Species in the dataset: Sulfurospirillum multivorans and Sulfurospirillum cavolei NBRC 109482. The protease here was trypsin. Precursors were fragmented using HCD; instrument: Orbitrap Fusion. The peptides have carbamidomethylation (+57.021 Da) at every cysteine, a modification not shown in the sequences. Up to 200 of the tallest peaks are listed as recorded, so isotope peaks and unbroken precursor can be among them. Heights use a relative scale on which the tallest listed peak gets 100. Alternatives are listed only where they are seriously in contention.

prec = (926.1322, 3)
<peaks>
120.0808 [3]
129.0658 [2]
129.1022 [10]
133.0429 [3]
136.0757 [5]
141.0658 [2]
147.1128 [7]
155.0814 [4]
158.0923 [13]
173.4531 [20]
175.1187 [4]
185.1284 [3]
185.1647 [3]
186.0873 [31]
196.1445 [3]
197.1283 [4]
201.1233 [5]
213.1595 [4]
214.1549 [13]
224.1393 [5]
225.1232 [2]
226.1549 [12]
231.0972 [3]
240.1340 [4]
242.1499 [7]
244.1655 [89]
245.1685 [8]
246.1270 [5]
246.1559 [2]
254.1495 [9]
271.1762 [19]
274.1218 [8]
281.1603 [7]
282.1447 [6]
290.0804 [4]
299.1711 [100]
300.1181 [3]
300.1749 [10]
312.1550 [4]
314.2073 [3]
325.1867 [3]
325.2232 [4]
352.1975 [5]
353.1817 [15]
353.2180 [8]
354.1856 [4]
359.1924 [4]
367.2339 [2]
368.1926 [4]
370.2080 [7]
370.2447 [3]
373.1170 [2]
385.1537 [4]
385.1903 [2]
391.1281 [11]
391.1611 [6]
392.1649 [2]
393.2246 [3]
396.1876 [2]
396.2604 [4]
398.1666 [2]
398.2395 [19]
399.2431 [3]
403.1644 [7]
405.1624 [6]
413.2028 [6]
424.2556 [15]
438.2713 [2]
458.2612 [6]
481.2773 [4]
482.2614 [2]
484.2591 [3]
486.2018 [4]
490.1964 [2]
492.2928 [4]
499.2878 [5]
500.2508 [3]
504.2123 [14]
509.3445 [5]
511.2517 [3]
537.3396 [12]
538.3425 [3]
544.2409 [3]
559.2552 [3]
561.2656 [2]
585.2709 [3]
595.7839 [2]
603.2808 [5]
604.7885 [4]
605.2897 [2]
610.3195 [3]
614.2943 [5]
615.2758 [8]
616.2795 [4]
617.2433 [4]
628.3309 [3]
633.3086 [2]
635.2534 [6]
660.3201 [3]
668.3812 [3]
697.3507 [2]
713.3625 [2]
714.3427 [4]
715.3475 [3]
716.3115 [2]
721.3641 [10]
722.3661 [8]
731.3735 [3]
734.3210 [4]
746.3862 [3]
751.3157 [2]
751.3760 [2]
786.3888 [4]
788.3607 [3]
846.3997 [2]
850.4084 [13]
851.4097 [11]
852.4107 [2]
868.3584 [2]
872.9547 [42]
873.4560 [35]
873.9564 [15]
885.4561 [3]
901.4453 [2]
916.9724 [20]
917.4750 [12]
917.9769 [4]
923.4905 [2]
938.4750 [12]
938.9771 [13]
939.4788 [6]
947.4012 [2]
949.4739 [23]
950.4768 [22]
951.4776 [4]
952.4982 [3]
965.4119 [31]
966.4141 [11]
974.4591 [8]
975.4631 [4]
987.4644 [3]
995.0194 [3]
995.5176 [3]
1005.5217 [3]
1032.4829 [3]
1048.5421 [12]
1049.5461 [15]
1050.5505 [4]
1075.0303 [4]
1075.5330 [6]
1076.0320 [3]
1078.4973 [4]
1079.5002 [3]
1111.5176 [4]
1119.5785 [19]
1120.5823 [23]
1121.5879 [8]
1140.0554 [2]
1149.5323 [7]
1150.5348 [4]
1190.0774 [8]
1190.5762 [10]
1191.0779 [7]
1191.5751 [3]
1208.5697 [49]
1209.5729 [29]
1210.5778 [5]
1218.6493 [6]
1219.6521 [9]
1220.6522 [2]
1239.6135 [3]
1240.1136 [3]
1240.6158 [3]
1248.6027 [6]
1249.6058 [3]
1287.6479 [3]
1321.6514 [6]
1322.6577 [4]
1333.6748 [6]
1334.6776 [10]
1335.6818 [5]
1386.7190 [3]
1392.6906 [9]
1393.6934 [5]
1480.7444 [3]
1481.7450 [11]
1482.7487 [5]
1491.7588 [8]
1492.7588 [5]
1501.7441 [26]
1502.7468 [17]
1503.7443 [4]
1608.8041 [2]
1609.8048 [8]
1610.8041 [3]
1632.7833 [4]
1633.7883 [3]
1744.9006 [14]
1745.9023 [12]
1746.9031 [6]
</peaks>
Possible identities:
1) NALVTECLMPGVVALPHGAWSDVDPK: 99%
Formula: C123H194N32O37S2
Matched intensity: 56%
Cleavages seen: 20 of 25
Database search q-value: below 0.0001
Protein: Molybdopterin oxidoreductase, chain A (SMUL_0274, A0AA86AIZ4)
Location: 805-830
Order taken from the database: N1-A2, P10-V12, G18-A19, S21-D22
Assigned peaks:
int. GA	129.0658
y1-H2O	129.1022
imm C(cam)	133.0429
y1	147.1128
int. PG	155.0814
a2	158.0923
int. AL	185.1284
int. LV-CO	185.1647
b2	186.0873
int. VT	201.1233
int. LV	213.1595
y2-H2O	226.1549
int. TE	231.0972
y2	244.1655
y2 13C	245.1685
int. CL-CO	246.1270
int. PGV	254.1495
a3	271.1762
int. CL	274.1218
b3-H2O	281.1603
b3-NH3	282.1447
int. EC	290.0804
b3	299.1711
b3 13C	300.1749
int. VDP	312.1550
int. LVT	314.2073
int. PGVV	353.2180
y3	359.1924
a4	370.2447
int. TEC-H2O	373.1170
int. ECL-H2O	385.1537
int. MPGV	385.1903
int. TEC	391.1281
b4	398.2395
b4 13C	399.2431
int. ECL	403.1644
int. CLM	405.1624
int. PGVVA	424.2556
y4	458.2612
b5-H2O	481.2773
b5-NH3	482.2614
int. VTEC	490.1964
b5	499.2878
int. TECL	504.2123
int. PGVVAL	537.3396
int. PGVVAL 13C	538.3425
y11-H2O^2	595.7839
y11^2	604.7885
y11^2 13C	605.2897
b6-H2O	610.3195
b6	628.3309
y6	660.3201
y14^2	746.3862
b7	788.3607
y7	846.3997
y17^2	872.9547
a8	873.4560
b8	901.4453
y18^2	938.4750
y18^2 13C	938.9771
y18^2 13C2	939.4788
y9	974.4591
y9 13C	975.4631
y19^2	995.0194
y19^2 13C	995.5176
b9	1032.4829
y20^2	1075.0303
y20^2 13C	1075.5330
y20^2 13C2	1076.0320
y10	1111.5176
y22^2	1190.0774
y22^2 13C	1190.5762
y22^2 13C2	1191.0779
y22^2 13C3	1191.5751
y11	1208.5697
y11 13C	1209.5729
y11 13C2	1210.5778
y23^2	1239.6135
y23^2 13C	1240.1136
y23^2 13C2	1240.6158
y24-NH3^2	1287.6479
y12	1321.6514
y12 13C	1322.6577
y13	1392.6906
y13 13C	1393.6934
y14	1491.7588
y14 13C	1492.7588
y17	1744.9006
y17 13C	1745.9023
y17 13C2	1746.9031